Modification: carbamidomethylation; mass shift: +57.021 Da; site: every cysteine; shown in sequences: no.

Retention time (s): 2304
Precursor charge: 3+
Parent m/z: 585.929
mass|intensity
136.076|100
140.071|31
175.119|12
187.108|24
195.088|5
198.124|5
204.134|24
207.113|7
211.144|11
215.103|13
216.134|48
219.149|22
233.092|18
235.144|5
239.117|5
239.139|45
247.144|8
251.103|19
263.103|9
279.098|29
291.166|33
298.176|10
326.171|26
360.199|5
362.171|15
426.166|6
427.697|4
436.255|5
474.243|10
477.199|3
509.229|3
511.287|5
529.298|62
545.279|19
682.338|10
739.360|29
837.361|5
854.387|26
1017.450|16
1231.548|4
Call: YDFVDVYN(deam)GHANGQR - 99%
PTMs: deamidation on N8; Chemical formula: C77H106N22O26; Monoisotopic mass: 1754.7649 Da; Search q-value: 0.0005; Observed mass: 1754.765 Da
Peak identities:
Y immonium	136.076
y(1)	175.119
internal VD-CO	187.108
internal GH	195.088
internal VD	215.103
internal FV-CO	219.149
internal FV	247.144
a(2)	251.103
internal DF	263.103
b(2)	279.098
y(3)	360.199
internal DFV	362.171
b(3)	426.166
y(8) 2+	427.697
y(4)	474.243
internal DFVD	477.199
y(9) 2+	509.229
y(5)	545.279
y(6)	682.338
y(7)	739.360
y(8)-NH3	837.361
y(8)	854.387
y(9)	1017.450
y(11)	1231.548

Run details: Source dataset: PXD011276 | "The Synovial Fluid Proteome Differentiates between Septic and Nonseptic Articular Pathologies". Material from Equus caballus was analysed. Sample conditions: material: synovial fluid; health: healthy; collection: post mortem, abattoir; extract: ProteoMiner low-abundance protein enrichment, on-bead tryptic digest. The proteins were cleaved with trypsin. Acquisition instrument: Q Exactive.